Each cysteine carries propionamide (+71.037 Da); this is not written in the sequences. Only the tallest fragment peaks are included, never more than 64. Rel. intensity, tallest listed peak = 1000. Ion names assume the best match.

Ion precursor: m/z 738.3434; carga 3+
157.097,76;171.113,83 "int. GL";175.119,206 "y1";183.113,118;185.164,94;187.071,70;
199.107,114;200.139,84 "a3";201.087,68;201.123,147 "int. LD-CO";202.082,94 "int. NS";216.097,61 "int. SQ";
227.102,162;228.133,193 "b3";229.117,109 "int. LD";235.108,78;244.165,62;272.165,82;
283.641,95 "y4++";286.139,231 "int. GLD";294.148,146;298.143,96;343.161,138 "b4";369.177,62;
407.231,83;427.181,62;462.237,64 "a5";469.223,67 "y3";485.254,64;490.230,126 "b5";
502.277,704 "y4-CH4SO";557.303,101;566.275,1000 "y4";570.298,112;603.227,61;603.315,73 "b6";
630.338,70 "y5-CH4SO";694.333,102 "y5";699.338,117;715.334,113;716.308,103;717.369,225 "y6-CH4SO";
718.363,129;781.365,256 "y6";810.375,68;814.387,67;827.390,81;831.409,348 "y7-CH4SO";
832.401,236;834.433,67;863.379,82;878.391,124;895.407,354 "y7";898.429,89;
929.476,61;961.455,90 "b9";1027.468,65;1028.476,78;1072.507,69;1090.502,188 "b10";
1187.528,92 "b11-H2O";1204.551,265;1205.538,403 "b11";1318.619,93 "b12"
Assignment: GGLDFLKDDEN(+0.98)INSQPFM(+15.99)R
ID confidence: strong
Formula: C95H145N25O34S; Error: -1.0 ppm; Backbone bonds with an ion: 13 of 18; Neutral mass: 2212.008 Da

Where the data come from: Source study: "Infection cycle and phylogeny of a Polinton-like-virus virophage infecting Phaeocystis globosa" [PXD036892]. Conditions of this sample: method: Q Exactive HF. Cleaved with trypsin. Method used for fragmentation: HCD.